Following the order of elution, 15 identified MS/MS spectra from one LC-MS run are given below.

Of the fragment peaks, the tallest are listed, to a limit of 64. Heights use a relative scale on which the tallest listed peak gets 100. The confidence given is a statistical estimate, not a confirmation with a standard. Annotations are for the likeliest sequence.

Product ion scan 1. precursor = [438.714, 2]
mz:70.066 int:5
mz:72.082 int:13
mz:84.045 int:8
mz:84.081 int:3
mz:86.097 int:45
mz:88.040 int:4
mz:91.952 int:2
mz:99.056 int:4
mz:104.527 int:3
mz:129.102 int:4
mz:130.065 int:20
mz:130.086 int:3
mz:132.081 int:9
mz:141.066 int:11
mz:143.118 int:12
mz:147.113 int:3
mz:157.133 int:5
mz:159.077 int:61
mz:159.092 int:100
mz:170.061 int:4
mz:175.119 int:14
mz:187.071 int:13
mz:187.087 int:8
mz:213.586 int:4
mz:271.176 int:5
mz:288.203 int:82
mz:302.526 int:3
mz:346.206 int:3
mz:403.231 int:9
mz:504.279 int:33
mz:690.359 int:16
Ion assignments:
175.119,y(1) +R
288.203,y(2) +L
403.231,y(3) +D
504.279,y(4) +T
690.359,y(5) +W
187.071,b(2) +DA
271.176,y(2)-NH3
88.040,a(1)
159.077,a(2)
86.097,Imm-L/I
159.092,Imm-W
Putative peptide: DAWTDLR (99%)
Mods: none | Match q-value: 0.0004

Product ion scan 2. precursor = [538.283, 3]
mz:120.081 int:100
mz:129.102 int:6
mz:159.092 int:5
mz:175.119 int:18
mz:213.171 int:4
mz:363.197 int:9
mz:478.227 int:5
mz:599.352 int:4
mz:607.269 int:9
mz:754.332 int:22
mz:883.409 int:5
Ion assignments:
175.119,y(1) +R
363.197,y(3) +ST
478.227,y(4) +D
607.269,y(5) +E
754.332,y(6) +F
599.352,b(6)
120.081,Imm-F
Putative peptide: GKTVVNLFFEDSTR (90%)
Mods: none | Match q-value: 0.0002

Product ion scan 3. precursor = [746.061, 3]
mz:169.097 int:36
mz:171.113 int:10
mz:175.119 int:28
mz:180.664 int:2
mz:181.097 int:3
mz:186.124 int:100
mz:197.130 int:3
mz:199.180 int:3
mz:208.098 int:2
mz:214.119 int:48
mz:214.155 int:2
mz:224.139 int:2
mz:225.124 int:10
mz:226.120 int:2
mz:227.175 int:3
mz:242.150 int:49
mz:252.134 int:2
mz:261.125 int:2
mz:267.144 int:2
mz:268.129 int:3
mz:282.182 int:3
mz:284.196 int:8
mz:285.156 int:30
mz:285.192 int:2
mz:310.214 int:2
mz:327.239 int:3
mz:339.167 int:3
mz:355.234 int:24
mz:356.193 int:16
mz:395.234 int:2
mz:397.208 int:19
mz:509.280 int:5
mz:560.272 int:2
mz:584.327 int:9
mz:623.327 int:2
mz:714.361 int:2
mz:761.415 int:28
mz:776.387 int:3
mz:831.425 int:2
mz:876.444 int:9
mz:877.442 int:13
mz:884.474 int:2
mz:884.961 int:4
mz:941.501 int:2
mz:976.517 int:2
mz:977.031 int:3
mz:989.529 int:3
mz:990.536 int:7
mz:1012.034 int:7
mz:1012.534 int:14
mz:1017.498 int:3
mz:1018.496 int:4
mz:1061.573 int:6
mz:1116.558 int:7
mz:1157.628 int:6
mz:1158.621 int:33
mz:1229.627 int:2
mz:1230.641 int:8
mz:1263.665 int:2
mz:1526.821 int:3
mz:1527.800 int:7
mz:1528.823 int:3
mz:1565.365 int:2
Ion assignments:
175.119,y(1) +R
584.327,y(5)
976.517,y(17)++
1012.034,y(18)++ +A
1061.573,y(19)++ +V
214.119,b(2) +NV
285.156,b(3) +A
356.193,b(4) +A
267.144,b(3)-H2O
268.129,b(3)-NH3
339.167,b(4)-NH3
186.124,a(2)
171.113,internal VA
199.180,internal LI-CO
227.175,internal LI
242.150,internal VAA
355.234,internal VAAI
1012.534,y(18)++ isotope
Putative peptide: NVAAIADEIEDRLIESGHKR (90%)
Mods: none | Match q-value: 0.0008

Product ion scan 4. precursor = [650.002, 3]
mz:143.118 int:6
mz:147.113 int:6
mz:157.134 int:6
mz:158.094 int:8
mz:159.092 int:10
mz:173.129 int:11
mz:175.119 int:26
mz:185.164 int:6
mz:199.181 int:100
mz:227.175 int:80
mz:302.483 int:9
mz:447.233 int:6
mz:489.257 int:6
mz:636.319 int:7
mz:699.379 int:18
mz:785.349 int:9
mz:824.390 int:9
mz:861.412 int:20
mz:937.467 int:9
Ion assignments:
175.119,y(1) +R
489.257,y(4) +GWA
636.319,y(5) +F
824.390,y(7) +GM
937.467,y(8) +I
861.412,y(16)++
227.175,b(2) +IL
158.094,y(1)-NH3
199.181,a(2)
159.092,Imm-W
Putative peptide: ILVAGDGRNDIGMFGWAR (90%)
Mods: none | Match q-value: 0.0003

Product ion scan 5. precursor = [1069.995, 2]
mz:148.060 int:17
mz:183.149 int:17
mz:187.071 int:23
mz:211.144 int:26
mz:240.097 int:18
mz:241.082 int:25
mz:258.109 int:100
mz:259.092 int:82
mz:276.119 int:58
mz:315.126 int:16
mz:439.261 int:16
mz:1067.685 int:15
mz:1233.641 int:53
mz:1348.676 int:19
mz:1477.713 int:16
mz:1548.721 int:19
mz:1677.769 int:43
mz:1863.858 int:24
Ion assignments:
148.060,y(1) +E
276.119,y(2) +Q
1233.641,b(12)
1348.676,b(13) +D
1477.713,b(14) +E
1863.858,b(18)
258.109,y(2)-H2O
259.092,y(2)-NH3
183.149,internal LP-CO
187.071,internal EG
211.144,internal LP
Putative peptide: SDLPLLDTAHAVDEAEGEQE (90%)
Mods: none | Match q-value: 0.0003

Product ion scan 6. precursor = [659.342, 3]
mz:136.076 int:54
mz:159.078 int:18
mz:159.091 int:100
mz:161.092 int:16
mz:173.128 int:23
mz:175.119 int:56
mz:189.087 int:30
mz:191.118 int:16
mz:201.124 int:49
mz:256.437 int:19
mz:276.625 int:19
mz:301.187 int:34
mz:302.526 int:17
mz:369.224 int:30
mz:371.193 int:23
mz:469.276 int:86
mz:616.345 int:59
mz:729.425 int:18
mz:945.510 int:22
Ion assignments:
301.187,y(3) +GPK
469.276,y(5) +PA
616.345,y(6) +F
729.425,y(7) +L
945.510,y(9) +DT
189.087,b(2) +ST
371.193,b(4)-H2O
161.092,a(2)
159.078,internal TG
173.128,internal TV-CO
201.124,internal TV
159.091,Imm-W
Putative peptide: STVTVTGAQWDTLFPAGPK (90%)
Mods: none | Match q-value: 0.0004

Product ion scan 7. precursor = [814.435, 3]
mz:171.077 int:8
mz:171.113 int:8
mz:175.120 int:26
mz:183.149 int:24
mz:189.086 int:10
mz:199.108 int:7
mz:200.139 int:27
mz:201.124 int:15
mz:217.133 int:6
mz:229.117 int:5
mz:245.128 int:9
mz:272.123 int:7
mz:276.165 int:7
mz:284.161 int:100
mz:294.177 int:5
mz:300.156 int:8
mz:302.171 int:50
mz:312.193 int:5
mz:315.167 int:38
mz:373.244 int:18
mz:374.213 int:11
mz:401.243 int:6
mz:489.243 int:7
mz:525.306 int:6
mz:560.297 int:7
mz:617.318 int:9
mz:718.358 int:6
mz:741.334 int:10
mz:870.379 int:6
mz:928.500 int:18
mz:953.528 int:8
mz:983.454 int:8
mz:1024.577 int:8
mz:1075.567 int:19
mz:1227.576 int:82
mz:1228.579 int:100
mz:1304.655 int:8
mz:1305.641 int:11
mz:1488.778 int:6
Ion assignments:
175.120,y(1) +R
276.165,y(2) +T
560.297,y(4) +HF
617.318,y(5) +G
718.358,y(6) +T
928.500,y(8) +LP
1075.567,y(9) +F
1304.655,y(11) +ND
1488.778,y(13) +AL
200.139,b(2) +AK
315.167,b(3) +D
525.306,b(5) +PI
953.528,b(9)
1024.577,b(10) +A
300.156,y(5)-H2O++
312.193,internal PIT
Putative peptide: AKDPITVDLALNDFLPTGHFTR (99%)
Mods: none | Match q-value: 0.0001

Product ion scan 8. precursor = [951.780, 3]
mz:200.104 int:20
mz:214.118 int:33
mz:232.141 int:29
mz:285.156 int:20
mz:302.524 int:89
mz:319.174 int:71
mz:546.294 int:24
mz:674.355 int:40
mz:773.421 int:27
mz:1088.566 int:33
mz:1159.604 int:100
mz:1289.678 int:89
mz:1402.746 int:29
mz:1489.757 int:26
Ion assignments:
232.141,y(2) +GR
319.174,y(3) +S
546.294,y(5) +QV
674.355,y(6) +Q
773.421,y(7) +V
1088.566,y(10) +SDL
1159.604,y(11) +A
1402.746,y(14) +SGV
Putative peptide: SVSDELGSMATNSDGSGVASDLVQQVSGR (90%)
Mods: none | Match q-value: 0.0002

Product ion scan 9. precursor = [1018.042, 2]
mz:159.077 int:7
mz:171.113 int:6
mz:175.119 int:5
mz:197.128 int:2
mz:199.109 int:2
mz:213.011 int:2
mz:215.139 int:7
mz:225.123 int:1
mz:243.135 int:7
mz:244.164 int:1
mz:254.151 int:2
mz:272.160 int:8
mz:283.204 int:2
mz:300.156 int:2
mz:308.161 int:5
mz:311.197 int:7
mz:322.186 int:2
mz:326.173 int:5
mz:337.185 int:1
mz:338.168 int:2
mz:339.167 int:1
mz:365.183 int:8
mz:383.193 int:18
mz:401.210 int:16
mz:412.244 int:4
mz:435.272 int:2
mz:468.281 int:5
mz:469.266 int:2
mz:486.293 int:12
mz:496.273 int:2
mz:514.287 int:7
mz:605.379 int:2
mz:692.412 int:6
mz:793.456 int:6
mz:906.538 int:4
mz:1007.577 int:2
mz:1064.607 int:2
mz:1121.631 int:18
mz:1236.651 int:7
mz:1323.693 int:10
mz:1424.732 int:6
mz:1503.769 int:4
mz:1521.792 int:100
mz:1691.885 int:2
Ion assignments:
175.119,y(1) +R
322.186,y(2) +F
435.272,y(3) +L
605.379,y(5) +GL
692.412,y(6) +S
793.456,y(7) +T
906.538,y(8) +L
1007.577,y(9) +T
1064.607,y(10) +G
1121.631,y(11) +G
1236.651,y(12) +D
1323.693,y(13) +S
1424.732,y(14) +T
1521.792,y(15) +P
1691.885,y(17) +GL
243.135,b(2) +EL
401.210,b(4) +TG
514.287,b(5) +L
1503.769,y(15)-H2O
225.123,b(2)-H2O
326.173,b(3)-H2O
383.193,b(4)-H2O
496.273,b(5)-H2O
215.139,a(2)
486.293,a(5)
159.077,internal TG
171.113,internal GL
199.109,internal PT
254.151,internal LTG-H2O
272.160,internal LTG
Putative peptide: ELTGLPTSDGGTLTSGLLFR (99%)
Mods: none | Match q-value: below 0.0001

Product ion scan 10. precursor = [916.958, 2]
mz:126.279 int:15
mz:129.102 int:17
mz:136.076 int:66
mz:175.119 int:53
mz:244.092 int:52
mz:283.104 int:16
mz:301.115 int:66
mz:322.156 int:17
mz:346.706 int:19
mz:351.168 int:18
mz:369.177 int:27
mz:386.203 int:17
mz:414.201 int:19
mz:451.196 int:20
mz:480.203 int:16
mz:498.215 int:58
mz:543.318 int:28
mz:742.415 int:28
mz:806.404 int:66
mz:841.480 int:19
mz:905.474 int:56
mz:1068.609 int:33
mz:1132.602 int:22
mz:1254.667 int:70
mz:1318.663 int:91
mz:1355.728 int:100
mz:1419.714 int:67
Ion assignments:
175.119,y(1) +R
322.156,y(2) +M[Oxidation]
451.196,y(3) +E
806.404,y(6) +ELL
905.474,y(7) +V
1132.602,y(9) +NL
1318.663,y(11) +GE
1419.714,y(12) +T
244.092,b(2) +QD
301.115,b(3) +G
414.201,b(4) +L
841.480,y(7)-CH4SO
1068.609,y(9)-CH4SO
1254.667,y(11)-CH4SO
283.104,b(3)-H2O
498.215,b(5)-NH3
386.203,a(4)
Putative peptide: QDGLTGENLVELLEM[Oxidation]R (99%)
Mods: oxidation on M15 | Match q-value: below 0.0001

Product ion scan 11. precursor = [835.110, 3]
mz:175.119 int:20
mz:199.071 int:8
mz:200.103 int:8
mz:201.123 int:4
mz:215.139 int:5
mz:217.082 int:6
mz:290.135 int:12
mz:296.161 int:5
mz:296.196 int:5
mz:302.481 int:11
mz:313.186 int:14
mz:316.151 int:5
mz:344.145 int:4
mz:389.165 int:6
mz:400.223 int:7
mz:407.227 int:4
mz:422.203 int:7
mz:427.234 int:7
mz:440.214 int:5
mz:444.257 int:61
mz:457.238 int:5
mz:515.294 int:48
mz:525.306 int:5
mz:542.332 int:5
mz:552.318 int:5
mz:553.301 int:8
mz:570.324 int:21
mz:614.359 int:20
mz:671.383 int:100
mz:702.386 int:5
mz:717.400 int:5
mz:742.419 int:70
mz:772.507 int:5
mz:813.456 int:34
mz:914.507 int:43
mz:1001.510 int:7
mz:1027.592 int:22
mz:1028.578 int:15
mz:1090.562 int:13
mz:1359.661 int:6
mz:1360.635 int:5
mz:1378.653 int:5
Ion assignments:
175.119,y(1) +R
444.257,y(4) +PTA
515.294,y(5) +A
614.359,y(6) +V
671.383,y(7) +G
742.419,y(8) +A
813.456,y(9) +A
407.227,y(9)++
914.507,y(10) +T
1027.592,y(11) +L
200.103,b(2) +QA
313.186,b(3) +L
400.223,b(4) +S
457.238,b(5) +G
570.324,b(6) +I
717.400,b(7) +F
1090.562,b(12)
427.234,y(4)-NH3
296.161,b(3)-NH3
440.214,b(5)-NH3
552.318,b(6)-H2O
553.301,b(6)-NH3
1001.510,b(11)-H2O
1359.661,b(15)-H2O
1360.635,b(15)-NH3
542.332,a(6)
199.071,internal SE-H2O
201.123,internal LS
215.139,internal LT
217.082,internal SE
316.151,internal SEV
Putative peptide: QALSGIFGSSAAASEVLTAAGVAPTAR (99%)
Mods: none | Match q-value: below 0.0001

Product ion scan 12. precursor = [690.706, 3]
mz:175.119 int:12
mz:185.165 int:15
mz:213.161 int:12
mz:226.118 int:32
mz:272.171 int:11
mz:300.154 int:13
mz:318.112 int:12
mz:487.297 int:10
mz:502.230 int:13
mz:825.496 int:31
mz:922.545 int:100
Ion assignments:
175.119,y(1) +R
487.297,y(5)
825.496,y(8) +PQI
922.545,y(9) +P
300.154,b(3) +IAD
502.230,b(5) +MA
226.118,internal PQ
318.112,internal ADM
Putative peptide: IADMAIAYDALPPQIAALGR (90%)
Mods: none | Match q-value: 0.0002

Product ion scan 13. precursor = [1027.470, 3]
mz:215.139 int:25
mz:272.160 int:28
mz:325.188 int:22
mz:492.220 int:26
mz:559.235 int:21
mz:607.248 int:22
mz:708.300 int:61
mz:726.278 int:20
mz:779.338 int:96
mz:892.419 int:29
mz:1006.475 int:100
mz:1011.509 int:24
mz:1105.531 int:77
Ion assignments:
492.220,y(4)
607.248,y(5) +D
708.300,y(6) +T
779.338,y(7) +A
892.419,y(8) +I
1006.475,y(9) +N
1105.531,y(10) +V
215.139,b(2) +TI
559.235,b(5) +DND
272.160,internal TAV
Putative peptide: TIDNDLQATDYSFGFDTAVNIATDAMDR (90%)
Mods: none | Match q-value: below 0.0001

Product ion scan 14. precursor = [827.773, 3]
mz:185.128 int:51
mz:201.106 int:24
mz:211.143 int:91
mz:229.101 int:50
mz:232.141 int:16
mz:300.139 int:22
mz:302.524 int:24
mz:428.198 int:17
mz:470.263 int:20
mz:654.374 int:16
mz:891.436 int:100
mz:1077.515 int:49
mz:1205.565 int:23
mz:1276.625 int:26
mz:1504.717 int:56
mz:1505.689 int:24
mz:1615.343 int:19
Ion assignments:
232.141,y(2) +GR
891.436,y(8)
1077.515,y(9) +W
1205.565,y(10) +Q
1276.625,y(11) +A
1504.717,y(13) +PM
185.128,b(2) +LA
654.374,b(7)
201.106,internal PM-CO
211.143,internal IP
229.101,internal PM
300.139,internal PMA
428.198,internal PMAQ
Putative peptide: LALADGIPLIPMAQWGTQEIMGR (90%)
Mods: none | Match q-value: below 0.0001

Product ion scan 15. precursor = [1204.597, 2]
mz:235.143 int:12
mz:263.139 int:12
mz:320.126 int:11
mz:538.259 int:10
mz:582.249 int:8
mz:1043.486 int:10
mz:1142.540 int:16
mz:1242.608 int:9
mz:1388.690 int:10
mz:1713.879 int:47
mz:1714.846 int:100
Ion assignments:
538.259,y(4)
1043.486,y(9)
1142.540,y(10) +V
1388.690,y(12) +FV
1713.879,y(15) +PVE
263.139,b(2) +YV
582.249,b(5) +GFD
235.143,a(2)
320.126,internal GFD
Putative peptide: YVGFDIPVEFVVGYGLDYAER (90%)
Mods: none | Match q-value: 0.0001

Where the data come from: The material is from Microbacterium sp. Sample details: strain: HG3. Peptides were generated by digestion with trypsin. Instrument of acquisition: Q Exactive HF.